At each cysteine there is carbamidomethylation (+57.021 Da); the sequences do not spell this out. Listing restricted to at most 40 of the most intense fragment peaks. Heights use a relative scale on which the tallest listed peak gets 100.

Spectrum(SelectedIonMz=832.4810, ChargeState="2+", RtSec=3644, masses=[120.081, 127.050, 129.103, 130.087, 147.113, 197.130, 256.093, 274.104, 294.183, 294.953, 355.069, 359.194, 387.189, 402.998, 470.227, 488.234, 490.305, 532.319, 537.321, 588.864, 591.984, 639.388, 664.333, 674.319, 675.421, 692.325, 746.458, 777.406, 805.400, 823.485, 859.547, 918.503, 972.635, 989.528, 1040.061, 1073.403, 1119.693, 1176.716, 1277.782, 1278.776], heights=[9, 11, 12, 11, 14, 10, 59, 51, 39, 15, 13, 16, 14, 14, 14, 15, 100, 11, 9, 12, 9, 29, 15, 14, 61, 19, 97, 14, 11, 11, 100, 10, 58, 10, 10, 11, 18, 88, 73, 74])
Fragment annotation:
* 147.113 = y1 +K
* 294.183 = y2 +F
* 490.305 = y4 +PV
* 675.421 = y6 +GK
* 746.458 = y7 +A
* 859.547 = y8 +L
* 972.635 = y9 +L
* 1119.693 = y10 +F
* 1176.716 = y11 +G
* 588.864 = y11^2
* 1277.782 = y12 +T
* 639.388 = y12^2
* 274.104 = b3 +GSE
* 387.189 = b4 +I
* 488.234 = b5 +T
* 692.325 = b7 +GF
* 805.400 = b8 +L
* 918.503 = b9 +L
* 989.528 = b10 +A
* 129.103 = y1-18
* 130.087 = y1-17
* 127.050 = b2-18
* 256.093 = b3-18
* 470.227 = b5-18
* 674.319 = b7-18
* 359.194 = a4
* 664.333 = a7
* 823.485 = prec-18^2
* 197.130 = internal PV
* 120.081 = Imm-F
* 1278.776 = y12+i
Ranked matches:
1) GSEITGFLLAGKPVFK (confident)
Modified residues: none
Calculated monoisotopic mass: 1662.9345 Da
Error: +7.8 ppm
Intensity explained: 91%
Bonds covered: 11 of 15
Precursor neutral mass: 1662.947 Da
Stretches of unproven order: G1-E3, G11-K12, P13-V14

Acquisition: The sample derives from Homo sapiens. Fragmentation was carried out by HCD.